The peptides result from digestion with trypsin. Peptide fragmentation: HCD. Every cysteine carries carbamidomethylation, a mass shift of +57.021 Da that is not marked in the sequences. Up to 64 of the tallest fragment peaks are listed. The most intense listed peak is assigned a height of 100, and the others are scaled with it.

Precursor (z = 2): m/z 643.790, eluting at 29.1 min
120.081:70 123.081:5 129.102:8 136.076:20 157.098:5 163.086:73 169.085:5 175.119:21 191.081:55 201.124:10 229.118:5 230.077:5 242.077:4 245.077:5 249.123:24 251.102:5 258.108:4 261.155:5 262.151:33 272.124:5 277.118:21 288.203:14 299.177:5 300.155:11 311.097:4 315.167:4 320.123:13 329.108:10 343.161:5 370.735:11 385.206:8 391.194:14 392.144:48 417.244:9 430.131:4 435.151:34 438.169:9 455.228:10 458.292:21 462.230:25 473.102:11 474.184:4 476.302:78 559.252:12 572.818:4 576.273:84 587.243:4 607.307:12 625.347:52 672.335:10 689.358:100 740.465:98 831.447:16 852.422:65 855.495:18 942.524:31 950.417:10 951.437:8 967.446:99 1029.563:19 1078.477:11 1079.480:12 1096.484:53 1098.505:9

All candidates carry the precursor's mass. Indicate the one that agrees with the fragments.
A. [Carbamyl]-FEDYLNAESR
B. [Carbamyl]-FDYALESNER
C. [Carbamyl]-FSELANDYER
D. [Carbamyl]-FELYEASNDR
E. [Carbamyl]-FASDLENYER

A ([Carbamyl]-FEDYLNAESR).

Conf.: 0.99
Peak annotations: 120.081 F immonium | 136.076 Y immonium | 163.086 a1 | 175.119 y1 | 191.081 b1 | 245.077 internal-ED | 262.151 y2 | 320.123 b2 | 391.194 y3 | 435.151 b3 | 462.230 y4 | 559.252 y5-NH3 | 576.273 y5 | 672.335 y6-NH3 | 689.358 y6 | 852.422 y7 | 950.417 y8-NH3 | 967.446 y8 | 1078.477 y9-H2O | 1079.480 y9-H2O M+1 | 1096.484 y9